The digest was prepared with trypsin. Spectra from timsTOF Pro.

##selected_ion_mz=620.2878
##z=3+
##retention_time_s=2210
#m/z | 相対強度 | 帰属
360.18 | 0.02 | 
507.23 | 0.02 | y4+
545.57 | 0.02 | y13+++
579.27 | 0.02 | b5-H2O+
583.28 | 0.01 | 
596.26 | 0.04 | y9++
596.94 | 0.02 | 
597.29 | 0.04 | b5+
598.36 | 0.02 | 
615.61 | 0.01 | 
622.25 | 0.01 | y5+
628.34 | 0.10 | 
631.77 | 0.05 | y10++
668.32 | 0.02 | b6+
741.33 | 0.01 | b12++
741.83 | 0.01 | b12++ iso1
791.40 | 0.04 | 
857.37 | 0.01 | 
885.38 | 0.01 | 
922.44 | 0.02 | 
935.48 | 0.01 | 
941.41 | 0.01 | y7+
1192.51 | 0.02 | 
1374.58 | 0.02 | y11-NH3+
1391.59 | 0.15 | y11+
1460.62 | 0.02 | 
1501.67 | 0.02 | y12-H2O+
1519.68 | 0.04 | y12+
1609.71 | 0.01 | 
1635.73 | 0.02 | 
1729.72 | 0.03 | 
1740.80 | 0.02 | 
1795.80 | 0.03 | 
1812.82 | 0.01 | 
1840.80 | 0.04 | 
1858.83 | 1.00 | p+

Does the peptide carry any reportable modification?
Yes, this peptide has cyclisation to pyroglutamate on the N-terminus and propionamide on C13.

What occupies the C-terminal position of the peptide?
K, that is, lysine.

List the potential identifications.
(pyro)-QLDKEASYYRDEC(pam)GK [almost certain, 99%]